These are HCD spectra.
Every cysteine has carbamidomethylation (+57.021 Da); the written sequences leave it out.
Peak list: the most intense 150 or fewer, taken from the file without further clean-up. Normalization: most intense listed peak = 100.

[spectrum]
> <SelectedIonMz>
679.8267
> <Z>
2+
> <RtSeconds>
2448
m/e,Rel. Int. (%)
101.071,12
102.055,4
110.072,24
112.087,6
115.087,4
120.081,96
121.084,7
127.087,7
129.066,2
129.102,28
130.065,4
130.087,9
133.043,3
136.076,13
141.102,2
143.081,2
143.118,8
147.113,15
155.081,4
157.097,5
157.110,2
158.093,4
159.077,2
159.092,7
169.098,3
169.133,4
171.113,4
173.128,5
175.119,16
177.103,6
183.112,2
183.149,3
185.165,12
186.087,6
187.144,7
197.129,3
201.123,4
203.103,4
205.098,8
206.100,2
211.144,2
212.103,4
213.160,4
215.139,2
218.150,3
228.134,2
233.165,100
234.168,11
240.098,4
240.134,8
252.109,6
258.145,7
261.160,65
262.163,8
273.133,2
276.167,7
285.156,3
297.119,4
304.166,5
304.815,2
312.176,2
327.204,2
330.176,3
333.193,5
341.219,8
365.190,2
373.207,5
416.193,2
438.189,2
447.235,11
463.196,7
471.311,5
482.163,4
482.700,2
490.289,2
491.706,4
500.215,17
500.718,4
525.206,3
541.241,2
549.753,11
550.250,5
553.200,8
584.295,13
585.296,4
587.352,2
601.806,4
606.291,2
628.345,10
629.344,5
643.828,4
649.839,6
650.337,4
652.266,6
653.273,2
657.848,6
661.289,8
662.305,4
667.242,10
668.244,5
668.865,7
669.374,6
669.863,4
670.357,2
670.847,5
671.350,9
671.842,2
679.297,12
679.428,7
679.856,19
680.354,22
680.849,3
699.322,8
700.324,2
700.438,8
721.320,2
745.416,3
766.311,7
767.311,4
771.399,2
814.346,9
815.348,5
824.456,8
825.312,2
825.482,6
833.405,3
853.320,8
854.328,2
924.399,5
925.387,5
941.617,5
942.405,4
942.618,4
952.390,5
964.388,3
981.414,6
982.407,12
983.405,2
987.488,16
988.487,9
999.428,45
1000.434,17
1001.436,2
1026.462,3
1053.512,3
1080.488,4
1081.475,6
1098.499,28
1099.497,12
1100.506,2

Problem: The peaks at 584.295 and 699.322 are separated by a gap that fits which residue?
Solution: The interval measures 115.027 and matches aspartate (D), residue mass 115.027.

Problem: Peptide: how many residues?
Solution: The peptide has 11 residues.

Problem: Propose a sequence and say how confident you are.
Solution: FLVGQDDHNWK
Match probability: 0.99

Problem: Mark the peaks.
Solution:
- 233.165: a2+
- 120.081: imm F
- 261.160: b2+
- 999.428: y8+
- 1098.499: y9+
- 129.102: y1-H2O+
- 110.072: imm H
- 1000.434: y8+ iso1
- 500.215: y8++
- 147.113: y1+
- 584.295: y4+
- 1099.497: y9+ iso1
- 101.071: imm Q
- 982.407: y8-NH3+
- 185.165: int. LV-CO
- 234.168: a2+ iso1
- 549.753: y9++
- 447.235: y3+
- 130.087: y1-NH3+
- 814.346: y6+
- 699.322: y5+
- 262.163: b2+ iso1
- 463.196: y7-NH3++
- 121.084: imm F iso1
- 159.092: imm W
- 186.087: int. GQ
- 981.414: y8-H2O+
- 1081.475: y9-NH3+
- 252.109: int. HN
- 550.250: y9++ iso1
- 157.097: int. VG
- 815.348: y6+ iso1
- 924.399: y7-H2O+
- 333.193: y2+
- 925.387: y7-NH3+
- 942.405: y7+
- 500.718: y8++ iso1
- 213.160: int. LV
- 482.163: int. DDHN
- 1080.488: y9-H2O+
- 585.296: y4+ iso1
- 158.093: int. GQ-CO
- 491.706: y8-NH3++
- 285.156: int. VGQ
- 1026.462: b9+
- 700.324: y5+ iso1
- 1001.436: y8+ iso2
- 606.291: y10++
- 983.405: y8-NH3+ iso1
- 541.241: y9-NH3++
- 438.189: int. HNW
- 1100.506: y9+ iso2

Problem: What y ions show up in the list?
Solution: y1, y2, y3, y4, y5, y6, y7, y8, y9 and y10.

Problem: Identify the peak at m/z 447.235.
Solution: m/z 447.235, ion y3+, the last 3 residues (NWK), charge 1+.

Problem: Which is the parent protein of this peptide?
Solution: Acyl-coenzyme A thioesterase 1 (ACOT1, Q86TX2), residues 320 to 330 (shared; other genes: 1).

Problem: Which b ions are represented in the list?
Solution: b2 and b9.